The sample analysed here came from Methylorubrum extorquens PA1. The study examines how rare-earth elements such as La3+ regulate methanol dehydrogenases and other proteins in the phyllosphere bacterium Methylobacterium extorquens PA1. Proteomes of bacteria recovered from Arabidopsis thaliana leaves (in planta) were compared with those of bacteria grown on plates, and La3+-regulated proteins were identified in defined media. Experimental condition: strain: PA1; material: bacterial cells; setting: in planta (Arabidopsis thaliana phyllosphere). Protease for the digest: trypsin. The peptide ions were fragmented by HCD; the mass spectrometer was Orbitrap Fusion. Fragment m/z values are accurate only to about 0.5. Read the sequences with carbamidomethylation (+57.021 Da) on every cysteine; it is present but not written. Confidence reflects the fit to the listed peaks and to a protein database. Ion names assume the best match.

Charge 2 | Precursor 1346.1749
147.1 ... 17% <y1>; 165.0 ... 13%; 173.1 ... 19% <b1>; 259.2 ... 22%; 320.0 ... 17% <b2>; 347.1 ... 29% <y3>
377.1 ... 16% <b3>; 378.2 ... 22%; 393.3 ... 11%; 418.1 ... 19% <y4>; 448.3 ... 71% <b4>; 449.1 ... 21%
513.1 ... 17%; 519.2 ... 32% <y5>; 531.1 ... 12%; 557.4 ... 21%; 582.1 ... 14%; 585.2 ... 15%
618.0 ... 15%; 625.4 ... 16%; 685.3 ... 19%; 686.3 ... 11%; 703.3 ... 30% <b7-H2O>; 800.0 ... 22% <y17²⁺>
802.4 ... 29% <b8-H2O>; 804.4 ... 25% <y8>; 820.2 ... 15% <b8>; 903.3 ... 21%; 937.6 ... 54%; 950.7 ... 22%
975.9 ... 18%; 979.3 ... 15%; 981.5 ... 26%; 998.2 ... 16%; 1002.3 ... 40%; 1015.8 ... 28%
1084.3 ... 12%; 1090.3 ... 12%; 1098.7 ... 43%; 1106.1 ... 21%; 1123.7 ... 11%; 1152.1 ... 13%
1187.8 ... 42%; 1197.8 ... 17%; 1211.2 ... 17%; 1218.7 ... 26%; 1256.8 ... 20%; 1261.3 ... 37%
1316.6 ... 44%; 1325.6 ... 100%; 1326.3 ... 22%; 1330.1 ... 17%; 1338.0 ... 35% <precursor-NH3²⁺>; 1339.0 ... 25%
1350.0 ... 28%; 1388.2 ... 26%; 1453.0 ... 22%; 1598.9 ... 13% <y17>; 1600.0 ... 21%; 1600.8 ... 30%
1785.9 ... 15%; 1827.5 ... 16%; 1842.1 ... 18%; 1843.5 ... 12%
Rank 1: (+43.01)-EFGAATTVSWPVGQGGKGNEGVTATVK - 90%
PTMs: carbamylation on the N-terminus
Error: +1.9 ppm
Cleavages seen: 11 of 26
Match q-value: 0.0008
Measured neutral mass: 2690.335 Da
Residues whose order the peaks leave open: A5-V8, S9-W10, P11-N19, E20-V22, T25-V26